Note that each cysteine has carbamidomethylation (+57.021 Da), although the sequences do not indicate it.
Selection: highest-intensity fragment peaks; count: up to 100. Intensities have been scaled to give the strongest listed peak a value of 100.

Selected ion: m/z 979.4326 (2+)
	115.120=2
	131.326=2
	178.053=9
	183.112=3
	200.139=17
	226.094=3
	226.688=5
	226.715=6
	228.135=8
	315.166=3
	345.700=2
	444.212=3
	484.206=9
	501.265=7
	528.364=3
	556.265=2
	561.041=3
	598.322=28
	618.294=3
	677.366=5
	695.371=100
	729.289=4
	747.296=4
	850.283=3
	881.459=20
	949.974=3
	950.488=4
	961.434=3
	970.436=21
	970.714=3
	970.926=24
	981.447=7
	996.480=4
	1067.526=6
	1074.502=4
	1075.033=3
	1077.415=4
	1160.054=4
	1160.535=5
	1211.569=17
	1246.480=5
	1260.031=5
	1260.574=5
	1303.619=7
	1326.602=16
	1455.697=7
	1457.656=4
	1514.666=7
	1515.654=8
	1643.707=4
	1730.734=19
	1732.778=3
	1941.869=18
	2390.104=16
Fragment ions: 200.139 a2, 228.135 b2, 315.166 b3, 444.212 b4, 484.206 b5-NH3, 501.265 y4, 598.322 y5, 677.366 y6-H2O, 695.371 y6, 729.289 b7-H2O, 747.296 b7, 881.459 y7, 970.436 parent-H2O^2+, 970.926 parent-NH3^2+, 996.480 y8, 1067.526 y9, 1077.415 b11, 1211.569 y11, 1246.480 b12-NH3, 1326.602 y12, 1457.656 y13, 1514.666 y14, 1643.707 y15, 1730.734 y16
Interpretation: QVSEGMDGSADWPPPQEK (almost certain, 99%)
Molecular formula: C83H124N22O31S
Calculated monoisotopic mass: 1956.8524 Da
Intensity explained: 69%
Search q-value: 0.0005
Organism: Homo sapiens
Measured neutral mass: 1956.851 Da

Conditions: Sample origin: Homo sapiens. Experimental condition: material: cell lysate immunoprecipitate; genotype: USP20-Flag overexpression; treatment: anti-Flag (USP20-Flag) pull-down. Protein digestion was performed with trypsin. Which instrument? Orbitrap Exploris 480. Fragments with a clear isotope pattern were recalculated as singly charged ions.